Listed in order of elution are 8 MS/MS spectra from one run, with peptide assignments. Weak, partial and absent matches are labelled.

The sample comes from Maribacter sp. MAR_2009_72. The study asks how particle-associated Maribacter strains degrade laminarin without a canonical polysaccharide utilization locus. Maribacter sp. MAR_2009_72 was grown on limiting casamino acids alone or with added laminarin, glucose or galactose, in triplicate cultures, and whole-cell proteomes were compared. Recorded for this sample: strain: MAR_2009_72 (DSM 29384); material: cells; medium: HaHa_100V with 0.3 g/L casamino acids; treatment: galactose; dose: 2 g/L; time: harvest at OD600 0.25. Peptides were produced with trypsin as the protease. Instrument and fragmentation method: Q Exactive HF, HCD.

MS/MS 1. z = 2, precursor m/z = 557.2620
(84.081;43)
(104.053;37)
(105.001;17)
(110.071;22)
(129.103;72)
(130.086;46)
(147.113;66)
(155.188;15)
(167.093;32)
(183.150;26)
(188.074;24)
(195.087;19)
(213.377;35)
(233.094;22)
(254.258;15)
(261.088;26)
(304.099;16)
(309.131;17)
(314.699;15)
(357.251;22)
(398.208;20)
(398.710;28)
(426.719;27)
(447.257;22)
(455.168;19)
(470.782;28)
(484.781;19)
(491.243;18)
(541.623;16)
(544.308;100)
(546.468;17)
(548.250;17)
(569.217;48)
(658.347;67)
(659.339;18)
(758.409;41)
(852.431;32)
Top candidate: MEGHNPGGSVK picked at isotope +1 [0.99]
Peak annotations: y1 (147.113), y5 (447.257), y6 (544.308), y7 (658.347), y8(2+) (398.208), y9 (852.431), y9(2+) (426.719), y10(2+) (491.243), b2 (261.088), b4 (455.168), b5 (569.217), y1-H2O (129.103), y1-NH3 (130.086), a2 (233.094), precursor-NH3(2+) (548.250), int. GH-CO (167.093), int. GH (195.087), int. GHN (309.131), imm. K-NH3 (84.081), imm. M (104.053), imm. H (110.071), y8(2+)+i (398.710)

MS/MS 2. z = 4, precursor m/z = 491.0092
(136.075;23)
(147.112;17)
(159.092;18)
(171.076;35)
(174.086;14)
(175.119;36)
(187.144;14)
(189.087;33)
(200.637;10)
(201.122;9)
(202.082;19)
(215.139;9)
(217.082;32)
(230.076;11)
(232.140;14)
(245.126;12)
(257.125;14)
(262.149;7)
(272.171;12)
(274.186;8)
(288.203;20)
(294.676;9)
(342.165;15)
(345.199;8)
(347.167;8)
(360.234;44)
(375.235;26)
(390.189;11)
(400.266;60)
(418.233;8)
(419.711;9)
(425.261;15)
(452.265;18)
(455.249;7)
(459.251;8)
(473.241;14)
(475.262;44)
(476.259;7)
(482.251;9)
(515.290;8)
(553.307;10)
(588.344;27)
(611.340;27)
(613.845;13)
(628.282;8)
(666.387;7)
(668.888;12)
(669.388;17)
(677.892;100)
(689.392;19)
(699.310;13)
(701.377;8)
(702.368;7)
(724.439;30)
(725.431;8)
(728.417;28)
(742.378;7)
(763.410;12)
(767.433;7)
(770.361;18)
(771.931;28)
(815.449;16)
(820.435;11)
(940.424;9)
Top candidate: TDNSSTPVRAELTLDGRK picked at isotope +1 [0.98]
Peak annotations: y1 (147.112), y3 (360.234), y4 (475.262), y4(3+) (159.092), y5 (588.344), y5(2+) (294.676), y6 (689.392), y6(2+) (345.199), y12(2+) (677.892), y12(3+) (452.265), y13(2+) (728.417), y14(2+) (771.931), y15(2+) (815.449), b2 (217.082), y12-H2O(2+) (668.888), a2 (189.087), int. NS-CO (174.086), int. LT-CO (187.144), int. NS (202.082), int. LT (215.139), int. DN (230.076), int. PVRAE (553.307), int. PVRAEL (666.387), y12-H2O(2+)+i (669.388)

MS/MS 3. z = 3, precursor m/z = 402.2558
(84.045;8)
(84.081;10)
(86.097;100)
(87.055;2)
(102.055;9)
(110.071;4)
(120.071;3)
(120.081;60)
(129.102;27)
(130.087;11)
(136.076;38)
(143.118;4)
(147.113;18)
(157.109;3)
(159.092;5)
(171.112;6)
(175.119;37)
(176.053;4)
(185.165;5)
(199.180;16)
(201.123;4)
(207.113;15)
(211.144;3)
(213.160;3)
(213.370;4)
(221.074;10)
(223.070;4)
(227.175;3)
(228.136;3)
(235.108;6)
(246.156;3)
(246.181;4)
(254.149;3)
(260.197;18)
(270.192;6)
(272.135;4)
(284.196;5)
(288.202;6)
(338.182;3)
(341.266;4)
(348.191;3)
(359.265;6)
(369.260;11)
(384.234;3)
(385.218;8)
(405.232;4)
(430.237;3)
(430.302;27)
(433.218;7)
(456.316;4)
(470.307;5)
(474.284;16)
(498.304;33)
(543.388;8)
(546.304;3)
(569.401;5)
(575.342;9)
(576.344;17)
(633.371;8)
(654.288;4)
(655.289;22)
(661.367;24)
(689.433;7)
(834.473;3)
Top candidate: RIVEYLAVLK picked at isotope +1 [0.99]
Peak annotations: y1 (147.113), y2 (260.197), y3 (359.265), y4 (430.302), y5 (543.388), b2 (270.192), b3 (369.260), b4 (498.304), b5 (661.367), y1-H2O (129.102), y1-NH3 (130.087), a3 (341.266), a4 (470.307), a5 (633.371), int. AV-CO (143.118), int. AV (171.112), int. IV-CO (185.165), int. IV (213.160), int. LAV (284.196), int. YLA (348.191), imm. E-H2O (84.045), imm. K-NH3 (84.081), imm. L/I (86.097), imm. E (102.055), imm. Y (136.076)

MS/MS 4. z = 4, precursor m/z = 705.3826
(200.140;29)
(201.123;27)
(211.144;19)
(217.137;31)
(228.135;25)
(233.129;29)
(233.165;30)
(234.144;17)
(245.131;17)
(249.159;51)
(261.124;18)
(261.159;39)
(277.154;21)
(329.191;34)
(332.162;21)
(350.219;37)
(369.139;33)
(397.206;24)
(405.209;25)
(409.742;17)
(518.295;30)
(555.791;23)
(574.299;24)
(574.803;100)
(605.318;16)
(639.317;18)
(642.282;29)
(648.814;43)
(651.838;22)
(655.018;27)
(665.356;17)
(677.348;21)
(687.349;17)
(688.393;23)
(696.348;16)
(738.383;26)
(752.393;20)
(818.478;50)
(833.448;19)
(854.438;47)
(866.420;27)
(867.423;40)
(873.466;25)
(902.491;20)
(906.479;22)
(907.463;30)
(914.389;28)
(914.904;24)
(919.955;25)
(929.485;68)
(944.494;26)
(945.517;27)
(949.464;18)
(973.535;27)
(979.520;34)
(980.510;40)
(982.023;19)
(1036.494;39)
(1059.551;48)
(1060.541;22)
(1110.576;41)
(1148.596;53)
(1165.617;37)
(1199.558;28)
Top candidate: VIHFEIDPAEVN(+0.98)KNVHADVAVLGNSK picked at isotope +2 [0.40]; or VIHFEIDPAEVNKNVHADVAVLGNSK picked at isotope +3 [0.25]; or VIHFEIDPAEVNKN(+0.98)VHADVAVLGNSK picked at isotope +2 [0.20]
The extra dalton could be deamidation or an isotope peak.
Peak annotations for the leading candidate: y2 (234.144), y4 (405.209), y5 (518.295), y7 (688.393), y9 (902.491), y10 (973.535), y11 (1110.576), y11(2+) (555.791), y16(2+) (833.448), y19(2+) (982.023), y19(3+) (655.018), y25(3+) (906.479), b3 (350.219), b7 (854.438), b18(3+) (677.348), b13-H2O(2+) (738.383), b17-NH3(2+) (949.464), int. IDPA (397.206)

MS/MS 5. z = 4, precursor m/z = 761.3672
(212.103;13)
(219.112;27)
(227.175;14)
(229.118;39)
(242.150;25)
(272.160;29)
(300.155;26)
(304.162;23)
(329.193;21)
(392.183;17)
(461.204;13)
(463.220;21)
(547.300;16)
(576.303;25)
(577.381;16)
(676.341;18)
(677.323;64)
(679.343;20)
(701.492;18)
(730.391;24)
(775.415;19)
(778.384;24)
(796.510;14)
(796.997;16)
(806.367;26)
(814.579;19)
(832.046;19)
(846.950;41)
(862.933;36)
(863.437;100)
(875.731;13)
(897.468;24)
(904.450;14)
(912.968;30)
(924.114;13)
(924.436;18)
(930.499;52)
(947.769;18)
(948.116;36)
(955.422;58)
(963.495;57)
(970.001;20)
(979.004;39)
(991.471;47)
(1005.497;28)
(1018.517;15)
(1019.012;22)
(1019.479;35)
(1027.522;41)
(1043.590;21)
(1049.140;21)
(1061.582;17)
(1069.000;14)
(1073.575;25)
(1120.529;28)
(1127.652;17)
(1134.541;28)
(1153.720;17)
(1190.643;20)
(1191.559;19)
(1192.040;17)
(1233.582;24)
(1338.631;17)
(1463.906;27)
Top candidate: SIAFIQNMVKPDYNNWEGKEPFEER picked at isotope +1 [0.70]; or SIAFIQN(+0.98)MVKPDYNNWEGKEPFEER [0.25]
The extra dalton could be deamidation or an isotope peak.
Peak annotations for the leading candidate: y2 (304.162), y5 (677.323), y6 (806.367), y8 (991.471), y9 (1120.529), y15(2+) (955.422), y16(2+) (1019.479), y17(2+) (1069.000), y18(2+) (1134.541), y19(2+) (1191.559), y22(3+) (924.114), y23(3+) (947.769), b3 (272.160)

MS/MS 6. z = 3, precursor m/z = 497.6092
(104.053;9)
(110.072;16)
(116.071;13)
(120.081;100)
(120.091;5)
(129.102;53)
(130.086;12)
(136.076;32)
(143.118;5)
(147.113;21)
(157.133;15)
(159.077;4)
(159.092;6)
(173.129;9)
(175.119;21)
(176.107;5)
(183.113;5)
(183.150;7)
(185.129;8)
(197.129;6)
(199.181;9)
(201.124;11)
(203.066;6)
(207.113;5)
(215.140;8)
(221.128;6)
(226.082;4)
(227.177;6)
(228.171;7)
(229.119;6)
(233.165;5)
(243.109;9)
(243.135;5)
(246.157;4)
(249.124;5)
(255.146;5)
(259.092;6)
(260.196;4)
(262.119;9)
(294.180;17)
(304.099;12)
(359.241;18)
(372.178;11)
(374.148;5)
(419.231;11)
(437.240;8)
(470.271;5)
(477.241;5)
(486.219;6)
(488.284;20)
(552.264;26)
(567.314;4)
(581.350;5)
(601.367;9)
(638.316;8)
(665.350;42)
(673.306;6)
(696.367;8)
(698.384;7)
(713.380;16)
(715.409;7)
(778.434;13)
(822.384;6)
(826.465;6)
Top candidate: VKIDQELLDE(+14.02)FK [0.90]
Peak annotations: y1 (147.113), y2 (294.180), y3 (437.240), y4 (552.264), y5 (665.350), y6 (778.434), y11(2+) (696.367), b2 (228.171), b6 (713.380), b7 (826.465), y1-H2O (129.102), y1-NH3 (130.086), y3-H2O (419.231), b5-NH3 (567.314), int. LDE(+14.02) (372.178), int. IDQE (486.219), imm. F (120.081)

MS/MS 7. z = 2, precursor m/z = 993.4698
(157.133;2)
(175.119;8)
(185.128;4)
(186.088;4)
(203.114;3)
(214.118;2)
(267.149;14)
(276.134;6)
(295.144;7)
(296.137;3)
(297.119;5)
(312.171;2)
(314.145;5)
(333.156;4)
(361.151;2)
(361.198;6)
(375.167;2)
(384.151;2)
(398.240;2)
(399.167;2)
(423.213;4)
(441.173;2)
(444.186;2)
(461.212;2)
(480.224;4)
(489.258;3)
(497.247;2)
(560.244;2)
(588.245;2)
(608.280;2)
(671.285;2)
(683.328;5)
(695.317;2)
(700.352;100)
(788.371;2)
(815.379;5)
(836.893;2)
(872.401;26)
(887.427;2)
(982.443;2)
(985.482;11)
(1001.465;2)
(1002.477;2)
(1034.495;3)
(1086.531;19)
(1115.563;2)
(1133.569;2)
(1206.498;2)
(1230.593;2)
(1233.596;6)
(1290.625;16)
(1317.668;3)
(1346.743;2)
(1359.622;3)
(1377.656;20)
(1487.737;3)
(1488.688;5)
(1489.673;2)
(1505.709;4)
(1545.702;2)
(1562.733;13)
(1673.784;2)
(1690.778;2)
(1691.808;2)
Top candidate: FFQGQSGFTIGDPNQWR picked at isotope +1 [0.99]
Peak annotations: y1 (175.119), y2 (361.198), y3 (489.258), y5 (700.352), y6 (815.379), y7 (872.401), y8 (985.482), y9 (1086.531), y10 (1233.596), y11 (1290.625), y12 (1377.656), y13 (1505.709), y14 (1562.733), y15 (1690.778), b2 (295.144), b4 (480.224), b5 (608.280), b6 (695.317), y5-NH3 (683.328), y13-NH3 (1488.688), y14-NH3 (1545.702), y15-H2O(2+) (836.893), b9-H2O (982.443), a2 (267.149), int. QG (186.088), int. FQ (276.134), int. QGQ (314.145), int. FQG (333.156), int. GDPN (384.151), int. FQGQ (461.212)

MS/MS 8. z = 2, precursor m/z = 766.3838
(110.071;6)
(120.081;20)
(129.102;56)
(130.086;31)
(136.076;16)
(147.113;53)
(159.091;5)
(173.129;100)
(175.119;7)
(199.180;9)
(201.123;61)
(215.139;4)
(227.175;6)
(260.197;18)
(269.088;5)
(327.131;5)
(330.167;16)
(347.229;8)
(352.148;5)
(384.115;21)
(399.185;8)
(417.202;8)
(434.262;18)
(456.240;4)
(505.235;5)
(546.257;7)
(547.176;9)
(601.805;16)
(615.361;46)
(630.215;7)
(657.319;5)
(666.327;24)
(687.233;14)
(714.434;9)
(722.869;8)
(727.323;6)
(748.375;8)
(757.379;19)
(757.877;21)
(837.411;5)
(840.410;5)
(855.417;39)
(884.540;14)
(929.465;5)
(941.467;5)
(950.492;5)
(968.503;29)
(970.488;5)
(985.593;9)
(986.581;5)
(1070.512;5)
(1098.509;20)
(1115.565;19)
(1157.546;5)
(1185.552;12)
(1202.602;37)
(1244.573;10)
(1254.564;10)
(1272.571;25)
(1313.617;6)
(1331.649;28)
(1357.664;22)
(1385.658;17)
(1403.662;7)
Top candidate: SLESFLGNVESSLK, carrying a sodium ion in place of a proton (+21.982 Da) at an undetermined site [0.90]
Peak annotations: y1 (147.113), y2 (260.197), y3 (347.229), y4 (434.262), y8 (855.417), y9 (968.503), y10 (1115.565), y11 (1202.602), y11(2+) (601.805), y12 (1331.649), y12(2+) (666.327), y13(2+) (722.869), b2 (201.123), b3 (330.167), b4 (417.202), b10 (1098.509), b12 (1272.571), b13 (1385.658), y1-H2O (129.102), y1-NH3 (130.086), y8-H2O (837.411), y9-H2O (950.492), y12-H2O(2+) (657.319), b4-H2O (399.185), b5-H2O (546.257), b9-H2O (929.465), b12-H2O (1254.564), a2 (173.129), a10 (1070.512), a12 (1244.573), a13 (1357.664), precursor-H2O(2+) (757.379), precursor-NH3(2+) (757.877), imm. F (120.081)